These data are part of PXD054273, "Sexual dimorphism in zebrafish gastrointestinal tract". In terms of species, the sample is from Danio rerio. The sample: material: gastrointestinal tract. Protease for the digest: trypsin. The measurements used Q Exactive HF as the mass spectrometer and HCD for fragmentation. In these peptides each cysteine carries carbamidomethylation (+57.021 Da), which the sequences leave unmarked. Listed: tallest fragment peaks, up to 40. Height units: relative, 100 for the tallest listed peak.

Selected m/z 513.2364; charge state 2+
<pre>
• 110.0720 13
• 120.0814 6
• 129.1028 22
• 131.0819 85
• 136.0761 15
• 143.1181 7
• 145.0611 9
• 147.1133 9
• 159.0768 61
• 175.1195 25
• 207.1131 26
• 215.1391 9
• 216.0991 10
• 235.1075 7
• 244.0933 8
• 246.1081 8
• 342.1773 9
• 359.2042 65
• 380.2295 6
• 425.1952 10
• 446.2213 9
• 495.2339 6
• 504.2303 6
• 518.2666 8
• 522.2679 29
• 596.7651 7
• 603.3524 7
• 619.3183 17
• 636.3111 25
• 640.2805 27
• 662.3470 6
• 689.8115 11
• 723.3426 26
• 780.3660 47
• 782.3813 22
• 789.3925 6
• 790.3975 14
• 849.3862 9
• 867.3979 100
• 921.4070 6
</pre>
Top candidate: SASGSNYPSR [99%]
Monoisotopic mass: 1024.4574 Da; Precursor error: +0.8 ppm; Matched intensity: 68%; Bond coverage: 7 of 9; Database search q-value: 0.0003; Source protein: trypsin (prss1, Q561Z7); Taxon: Danio rerio; Termini: one end was not made by the enzyme; Order taken from the database: S1-A2, P8-S9
Labelled peaks:
131.0819 → a2
136.0761 → imm Y
145.0611 → internal-SG
159.0768 → b2
175.1195 → y1
216.0991 → internal-ASG
246.1081 → b3
342.1773 → y3-NH3
359.2042 → y3
425.1952 → y8-H2O++
504.2303 → parent-H2O++
522.2679 → y4
636.3111 → y5
723.3426 → y6
780.3660 → y7
849.3862 → y8-H2O
867.3979 → y8
921.4070 → y9-NH3